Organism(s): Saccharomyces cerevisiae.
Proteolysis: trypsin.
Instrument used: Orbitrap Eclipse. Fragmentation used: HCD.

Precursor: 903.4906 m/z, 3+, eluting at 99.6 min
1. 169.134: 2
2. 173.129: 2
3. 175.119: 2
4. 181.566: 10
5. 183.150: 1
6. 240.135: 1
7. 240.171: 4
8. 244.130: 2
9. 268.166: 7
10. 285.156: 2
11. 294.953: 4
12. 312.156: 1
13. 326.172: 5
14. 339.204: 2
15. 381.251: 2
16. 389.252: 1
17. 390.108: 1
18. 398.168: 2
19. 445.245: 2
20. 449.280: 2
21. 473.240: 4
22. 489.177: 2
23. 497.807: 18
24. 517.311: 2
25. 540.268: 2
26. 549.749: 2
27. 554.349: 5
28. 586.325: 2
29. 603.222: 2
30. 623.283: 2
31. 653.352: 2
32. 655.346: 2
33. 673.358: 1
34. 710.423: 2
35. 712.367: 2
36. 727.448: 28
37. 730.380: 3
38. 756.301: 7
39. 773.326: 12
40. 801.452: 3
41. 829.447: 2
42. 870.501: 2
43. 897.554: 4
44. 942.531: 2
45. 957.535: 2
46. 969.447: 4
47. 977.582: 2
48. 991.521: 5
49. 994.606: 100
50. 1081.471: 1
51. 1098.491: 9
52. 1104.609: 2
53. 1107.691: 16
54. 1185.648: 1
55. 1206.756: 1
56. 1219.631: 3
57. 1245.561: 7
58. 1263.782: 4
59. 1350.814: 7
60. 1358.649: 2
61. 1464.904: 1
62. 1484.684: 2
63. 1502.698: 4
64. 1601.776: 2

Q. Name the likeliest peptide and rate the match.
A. GGDC(cam)VNK(ac)PVEFLSGVLPK(ac)PLQLTR
ID confidence: highly likely

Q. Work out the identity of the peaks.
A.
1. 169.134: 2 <?>
2. 173.129: 2 <?>
3. 175.119: 2 <y1+>
4. 181.566: 10 <?>
5. 183.150: 1 <?>
6. 240.135: 1 <?>
7. 240.171: 4 <internal K(ac)P-CO>
8. 244.130: 2 <internal SGV>
9. 268.166: 7 <internal K(ac)P>
10. 285.156: 2 <internal NK(ac)>
11. 294.953: 4 <?>
12. 312.156: 1 <?>
13. 326.172: 5 <internal PVE>
14. 339.204: 2 <internal PLQ>
15. 381.251: 2 <internal LPK(ac)>
16. 389.252: 1 <y3+>
17. 390.108: 1 <b4+>
18. 398.168: 2 <?>
19. 445.245: 2 <?>
20. 449.280: 2 <y7++>
21. 473.240: 4 <internal PVEF>
22. 489.177: 2 <b5+>
23. 497.807: 18 <y8++>
24. 517.311: 2 <y4+>
25. 540.268: 2 <?>
26. 549.749: 2 <b10++>
27. 554.349: 5 <y9++>
28. 586.325: 2 <internal PVEFL>
29. 603.222: 2 <b6+>
30. 623.283: 2 <b11++>
31. 653.352: 2 <?>
32. 655.346: 2 <?>
33. 673.358: 1 <internal PVEFLS>
34. 710.423: 2 <y6-NH3+>
35. 712.367: 2 <?>
36. 727.448: 28 <y6+>
37. 730.380: 3 <?>
38. 756.301: 7 <b7-NH3+>
39. 773.326: 12 <b7+>
40. 801.452: 3 <?>
41. 829.447: 2 <?>
42. 870.501: 2 <y15++>
43. 897.554: 4 <y7+>
44. 942.531: 2 <?>
45. 957.535: 2 <?>
46. 969.447: 4 <b9+>
47. 977.582: 2 <y8-NH3+>
48. 991.521: 5 <?>
49. 994.606: 100 <y8+>
50. 1081.471: 1 <b10-NH3+>
51. 1098.491: 9 <b10+>
52. 1104.609: 2 <?>
53. 1107.691: 16 <y9+>
54. 1185.648: 1 <?>
55. 1206.756: 1 <y10+>
56. 1219.631: 3 <?>
57. 1245.561: 7 <b11+>
58. 1263.782: 4 <y11+>
59. 1350.814: 7 <y12+>
60. 1358.649: 2 <b12+>
61. 1464.904: 1 <?>
62. 1484.684: 2 <b14-H2O+>
63. 1502.698: 4 <b14+>
64. 1601.776: 2 <b15+>

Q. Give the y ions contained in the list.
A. y1, y3, y4, y6, y7, y8, y9, y10, y11, y12 and y15.

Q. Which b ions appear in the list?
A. b4, b5, b6, b7, b9, b10, b11, b12, b14 and b15.

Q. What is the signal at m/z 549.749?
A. What appears at m/z 549.749 is b10++, namely the first 10 residues (GGDCVNKPVE), charge 2+.